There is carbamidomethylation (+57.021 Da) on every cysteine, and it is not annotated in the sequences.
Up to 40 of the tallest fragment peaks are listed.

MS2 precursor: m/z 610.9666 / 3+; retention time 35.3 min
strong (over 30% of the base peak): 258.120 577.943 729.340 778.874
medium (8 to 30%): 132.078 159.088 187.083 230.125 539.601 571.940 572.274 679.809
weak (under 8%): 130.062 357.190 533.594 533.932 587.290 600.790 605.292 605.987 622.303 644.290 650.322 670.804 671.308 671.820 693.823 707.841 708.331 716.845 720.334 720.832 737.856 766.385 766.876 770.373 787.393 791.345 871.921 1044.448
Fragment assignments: 791.345 y6, 737.856 y11++, 787.393 y12++, 587.290 y13+++, 258.120 b2, 357.190 b3, 600.790 b9++, 1044.448 y8-NH3, 693.823 y10-NH3++, 729.340 y11-NH3++, 778.874 y12-NH3++, 871.921 y13-NH3++, 230.125 a2, 605.292 precursor-NH3+++
Rank 1: AWVAWRNRCQNRDV (0.90)
Modifications: only the fixed ones; Error: -4.2 ppm; Matched intensity: 41%; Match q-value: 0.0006

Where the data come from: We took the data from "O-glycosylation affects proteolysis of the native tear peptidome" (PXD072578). This sample is of Homo sapiens origin. Sample details: material: tear fluid; extract: endogenous peptides (10 kDa filtrate). The peptides were not produced by a protease digestion step. Run on Orbitrap Eclipse, fragmented with HCD.